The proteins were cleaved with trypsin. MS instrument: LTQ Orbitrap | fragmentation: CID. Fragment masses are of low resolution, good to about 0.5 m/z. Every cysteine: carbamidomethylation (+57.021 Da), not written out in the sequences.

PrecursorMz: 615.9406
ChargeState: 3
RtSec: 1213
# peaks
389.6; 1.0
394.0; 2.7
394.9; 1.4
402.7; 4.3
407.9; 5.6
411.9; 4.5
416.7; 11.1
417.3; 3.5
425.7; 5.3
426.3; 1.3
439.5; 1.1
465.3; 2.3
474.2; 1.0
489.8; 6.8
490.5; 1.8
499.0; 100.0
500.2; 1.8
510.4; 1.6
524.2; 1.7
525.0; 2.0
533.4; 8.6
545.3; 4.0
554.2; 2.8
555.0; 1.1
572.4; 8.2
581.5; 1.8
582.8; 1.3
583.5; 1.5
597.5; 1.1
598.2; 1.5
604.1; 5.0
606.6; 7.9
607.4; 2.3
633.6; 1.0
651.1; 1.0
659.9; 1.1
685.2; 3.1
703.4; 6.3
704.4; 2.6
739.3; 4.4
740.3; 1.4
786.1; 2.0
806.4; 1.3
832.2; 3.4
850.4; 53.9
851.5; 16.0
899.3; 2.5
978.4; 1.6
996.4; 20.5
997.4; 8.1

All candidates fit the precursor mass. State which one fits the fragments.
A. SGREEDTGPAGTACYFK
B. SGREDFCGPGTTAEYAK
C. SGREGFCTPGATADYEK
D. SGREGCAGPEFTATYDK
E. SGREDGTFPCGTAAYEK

Choice E, SGREDGTFPCGTAAYEK.

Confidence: confident, 99%
Identified fragments: y(9)++ 499.0, b(8)+ or b(16)++ 850.4, y(9)+ 996.4, b(8)-H2O++ 416.7, y(10)++ 572.4, y(9)+ isotope 997.4, y(9)-H2O++ 489.8, b(7)+ 703.4, b(8)++ 425.7, y(7)+ 739.3, b(5)+ 545.3, b(7)-H2O+ 685.2, b(10)++ 554.2, y(8)+ 899.3, b(9)-H2O++ 465.3, y(7)+ isotope 740.3